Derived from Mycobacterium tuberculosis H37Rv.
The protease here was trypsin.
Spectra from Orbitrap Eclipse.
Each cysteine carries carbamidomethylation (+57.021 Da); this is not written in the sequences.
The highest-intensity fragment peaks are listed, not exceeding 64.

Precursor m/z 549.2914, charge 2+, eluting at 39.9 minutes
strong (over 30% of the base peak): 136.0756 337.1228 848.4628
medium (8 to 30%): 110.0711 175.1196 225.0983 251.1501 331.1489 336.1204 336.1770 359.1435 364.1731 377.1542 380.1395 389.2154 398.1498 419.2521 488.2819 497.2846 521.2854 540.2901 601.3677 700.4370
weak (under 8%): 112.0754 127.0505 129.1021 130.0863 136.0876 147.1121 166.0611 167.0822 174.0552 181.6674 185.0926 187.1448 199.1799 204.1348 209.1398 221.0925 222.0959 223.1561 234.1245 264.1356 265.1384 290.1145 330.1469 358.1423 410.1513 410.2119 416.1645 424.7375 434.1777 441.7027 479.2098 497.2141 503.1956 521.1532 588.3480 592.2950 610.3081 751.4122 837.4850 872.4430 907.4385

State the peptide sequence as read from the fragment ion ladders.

The neutral mass is 1096.568 Da for the 2+ precursor at m/z 549.2914.

Reading the y ions from the C-terminus, with water plus a proton (19.018) as the start:
y1 147.1121: +128.0943 = K
y2 204.1348: +57.0227 = G
y4 389.2154: +185.0806 = a gap that could be A + N, or G + Q
y5 488.2819: +99.0665 = V
y6 601.3677: +113.0858 = L/I
y7 700.4370: +99.0693 = V
y8 837.4850: +137.0480 = H
Final y -> MH+: 260.09 = a gap that could be E + M

b ladder (N-terminus first), start = proton (1.007):
b? 398.1498: +397.1425 = an unassigned stretch
b? 497.2141: +99.0643 = V
b? 610.3081: +113.0940 = L/I

Together the steps give <gap 260.09>HVLV<gap 185.0806>GK, with each open stretch written as its mass. L is written for L/I.

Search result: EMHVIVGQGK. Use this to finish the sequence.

- EM: calculated 260.083, observed 260.09
- GQ: calculated 185.080, observed 185.0806
The whole peptide comes to 1096.570 Da, against 1096.568 measured.

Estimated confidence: near certain, 99%
Explained peaks:
| m/z | ion |
|---|---|
| 110.0711 | imm(H) |
| 129.1021 | y1-H2O |
| 130.0863 | y1-NH3 |
| 147.1121 | y1 |
| 204.1348 | y2 |
| 380.1395 | b3-H2O |
| 389.2154 | y4 |
| 398.1498 | b3 |
| 419.2521 | y8++ |
| 479.2098 | b4-H2O |
| 488.2819 | y5 |
| 497.2141 | b4 |
| 540.2901 | parent-H2O++ |
| 592.2950 | b5-H2O |
| 601.3677 | y6 |
| 610.3081 | b5 |
| 700.4370 | y7 |
| 837.4850 | y8 |